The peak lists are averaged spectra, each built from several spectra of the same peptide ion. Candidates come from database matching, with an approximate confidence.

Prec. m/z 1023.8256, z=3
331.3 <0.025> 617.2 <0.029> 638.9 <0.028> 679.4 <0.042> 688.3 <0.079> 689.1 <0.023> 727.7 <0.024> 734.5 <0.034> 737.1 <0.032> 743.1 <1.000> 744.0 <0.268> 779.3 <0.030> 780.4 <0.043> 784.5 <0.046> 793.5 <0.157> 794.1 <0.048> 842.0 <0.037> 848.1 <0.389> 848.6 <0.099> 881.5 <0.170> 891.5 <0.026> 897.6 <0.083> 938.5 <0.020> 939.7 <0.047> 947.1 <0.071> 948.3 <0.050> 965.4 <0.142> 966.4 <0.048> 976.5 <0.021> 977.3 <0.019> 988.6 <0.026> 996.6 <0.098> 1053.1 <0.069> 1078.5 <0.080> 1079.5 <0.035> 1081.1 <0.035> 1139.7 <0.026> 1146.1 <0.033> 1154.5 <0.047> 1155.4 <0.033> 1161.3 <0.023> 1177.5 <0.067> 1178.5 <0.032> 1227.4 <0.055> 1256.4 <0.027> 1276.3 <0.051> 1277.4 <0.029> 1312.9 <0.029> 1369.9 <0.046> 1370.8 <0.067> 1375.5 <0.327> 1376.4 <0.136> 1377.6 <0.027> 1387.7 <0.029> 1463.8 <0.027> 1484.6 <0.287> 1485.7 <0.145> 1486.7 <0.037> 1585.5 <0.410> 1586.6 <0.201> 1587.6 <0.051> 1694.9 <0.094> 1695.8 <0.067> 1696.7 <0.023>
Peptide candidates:
1. DIGYHQM[Oxidation]DGQDVPLPPIVLGQYGNDPSK - 99%
Mods: oxidation on M7 | Calculated mass: 3068.4550 Da | Bonds covered: 10 of 27 | Source protein: Cys-Gly metallodipeptidase dug1 (dug1, Q9P6I2)
Peak identities:
331.3 <0.025> [?] 617.2 <0.029> [y6] 638.9 <0.028> [?] 679.4 <0.042> [?] 688.3 <0.079> [b12²⁺] 689.1 <0.023> [?] 727.7 <0.024> [?] 734.5 <0.034> [?] 737.1 <0.032> [?] 743.1 <1.000> [y14²⁺] 744.0 <0.268> [?] 779.3 <0.030> [?] 780.4 <0.043> [y7] 784.5 <0.046> [?] 793.5 <0.157> [b14²⁺] 794.1 <0.048> [?] 842.0 <0.037> [b15²⁺] 848.1 <0.389> [y16²⁺] 848.6 <0.099> [?] 881.5 <0.170> [b16-H2O²⁺] 891.5 <0.026> [?] 897.6 <0.083> [y17²⁺] 938.5 <0.020> [?] 939.7 <0.047> [?] 947.1 <0.071> [?] 948.3 <0.050> [?] 965.4 <0.142> [y9] 966.4 <0.048> [y9+i] 976.5 <0.021> [?] 977.3 <0.019> [?] 988.6 <0.026> [?] 996.6 <0.098> [b18²⁺] 1053.1 <0.069> [b19²⁺] 1078.5 <0.080> [y10] 1079.5 <0.035> [y10+i] 1081.1 <0.035> [?] 1139.7 <0.026> [?] 1146.1 <0.033> [?] 1154.5 <0.047> [?] 1155.4 <0.033> [?] 1161.3 <0.023> [b10] 1177.5 <0.067> [y11] 1178.5 <0.032> [?] 1227.4 <0.055> [?] 1256.4 <0.027> [?] 1276.3 <0.051> [b11] 1277.4 <0.029> [b11+i] 1312.9 <0.029> [?] 1369.9 <0.046> [?] 1370.8 <0.067> [?] 1375.5 <0.327> [b12] 1376.4 <0.136> [b12+i] 1377.6 <0.027> [?] 1387.7 <0.029> [y13] 1463.8 <0.027> [?] 1484.6 <0.287> [y14] 1485.7 <0.145> [y14+i] 1486.7 <0.037> [?] 1585.5 <0.410> [b14] 1586.6 <0.201> [b14+i] 1587.6 <0.051> [?] 1694.9 <0.094> [y16] 1695.8 <0.067> [y16+i] 1696.7 <0.023> [?]

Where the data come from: organism=Schizosaccharomyces pombe. Fragmentation was carried out by CID. The fragment scans are low resolution (about ±0.5 m/z).